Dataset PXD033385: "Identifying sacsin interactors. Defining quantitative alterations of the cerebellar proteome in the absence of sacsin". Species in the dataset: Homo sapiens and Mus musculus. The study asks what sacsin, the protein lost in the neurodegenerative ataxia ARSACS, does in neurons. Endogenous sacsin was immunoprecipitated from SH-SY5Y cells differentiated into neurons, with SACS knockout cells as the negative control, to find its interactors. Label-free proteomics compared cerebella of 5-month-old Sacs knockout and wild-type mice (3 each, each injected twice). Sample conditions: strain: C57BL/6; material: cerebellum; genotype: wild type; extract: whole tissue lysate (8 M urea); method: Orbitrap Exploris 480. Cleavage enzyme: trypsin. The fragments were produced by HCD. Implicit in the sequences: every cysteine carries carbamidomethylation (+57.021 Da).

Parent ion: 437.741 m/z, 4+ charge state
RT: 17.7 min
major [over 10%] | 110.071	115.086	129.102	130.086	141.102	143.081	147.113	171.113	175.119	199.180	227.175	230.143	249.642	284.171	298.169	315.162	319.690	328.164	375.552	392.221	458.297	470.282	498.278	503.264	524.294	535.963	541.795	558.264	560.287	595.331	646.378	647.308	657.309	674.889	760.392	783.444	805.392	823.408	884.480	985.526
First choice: AAARQPAPTTHSTPTIK
Estimated probability: 0.99
PTMs: none; Molecular formula: C75H126N24O24; Monoisotopic mass: 1746.9377 Da; Bond coverage: 10 of 16; From protein: HEAT repeat-containing protein 5B (Heatr5b, Q8C547); Protein positions: 2048-2064; Organism: Mus musculus; Observed mass: 1746.935 Da
Explained peaks:
y1 147.113
y4 458.297
y6 646.378
y7++ 392.221
y8 884.480
y9 985.526
y10++ 541.795
y15+++ 535.963
b2 143.081
b5 498.278
b5++ 249.642
b6 595.331
b6++ 298.169
y1-H2O 129.102
y1-NH3 130.086
a2 115.086
a5 470.282
immonium H 110.071